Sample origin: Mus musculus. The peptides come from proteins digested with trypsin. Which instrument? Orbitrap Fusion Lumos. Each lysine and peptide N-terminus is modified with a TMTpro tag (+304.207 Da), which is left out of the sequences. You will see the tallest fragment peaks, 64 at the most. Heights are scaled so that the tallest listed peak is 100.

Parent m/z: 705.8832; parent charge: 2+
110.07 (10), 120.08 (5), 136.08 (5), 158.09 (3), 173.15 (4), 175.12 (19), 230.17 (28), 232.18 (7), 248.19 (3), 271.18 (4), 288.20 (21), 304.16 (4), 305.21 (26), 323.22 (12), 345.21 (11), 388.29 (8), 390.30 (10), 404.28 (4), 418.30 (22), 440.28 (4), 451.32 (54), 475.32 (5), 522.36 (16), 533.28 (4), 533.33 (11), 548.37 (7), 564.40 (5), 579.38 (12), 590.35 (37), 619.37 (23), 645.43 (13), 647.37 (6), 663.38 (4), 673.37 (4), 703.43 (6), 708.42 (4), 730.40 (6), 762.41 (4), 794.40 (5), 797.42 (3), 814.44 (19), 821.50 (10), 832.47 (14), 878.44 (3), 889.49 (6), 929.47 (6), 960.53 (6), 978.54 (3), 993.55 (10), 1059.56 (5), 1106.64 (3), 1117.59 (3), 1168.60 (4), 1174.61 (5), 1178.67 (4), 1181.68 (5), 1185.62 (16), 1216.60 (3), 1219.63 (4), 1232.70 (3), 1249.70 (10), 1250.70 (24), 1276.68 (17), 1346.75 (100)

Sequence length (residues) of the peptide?
Number of residues: 9.

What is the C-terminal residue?
Arginine, written R.

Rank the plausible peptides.
LDNM(+15.99)LSELR 0.99

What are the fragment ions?
y1-NH3 = 158.09, y1 = 175.12, y2-NH3 = 271.18, y2 = 288.20, whole tag = 305.21, a1 = 390.30, b1 = 418.30, b2 = 533.33, a3 = 619.37, b3 = 647.37, b4-CH4SO = 730.40, b4 = 794.40, y7-CH4SO = 814.44, y7 = 878.44, y8-CH4SO = 929.47, b7-CH4SO = 1059.56